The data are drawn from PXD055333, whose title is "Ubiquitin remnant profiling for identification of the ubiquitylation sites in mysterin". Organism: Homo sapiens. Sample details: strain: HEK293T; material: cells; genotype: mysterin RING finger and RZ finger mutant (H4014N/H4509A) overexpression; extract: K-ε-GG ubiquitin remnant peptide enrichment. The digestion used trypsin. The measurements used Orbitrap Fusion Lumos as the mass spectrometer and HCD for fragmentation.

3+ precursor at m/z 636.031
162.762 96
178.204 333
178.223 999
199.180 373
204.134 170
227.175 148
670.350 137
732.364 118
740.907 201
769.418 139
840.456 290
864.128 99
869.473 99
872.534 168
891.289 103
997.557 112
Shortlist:
1) LIAQK[+114.0429]QLEVVHTLDGK	0.90
PTMs: a diglycine remnant of ubiquitin on K5; Monoisotopic mass: 1905.0684 Da; Share of listed intensity explained: 41%; Protein's organism: Homo sapiens; Observed mass: 1905.071 Da; Order not shown by the fragments: A3-Q4, K5-V9, H11-D14, G15-K16
Fragment matches:
mz,ion
204.13,y2
670.35,y6
769.42,y7
740.91,y12^2+
840.46,y14^2+
227.18,b2
199.18,a2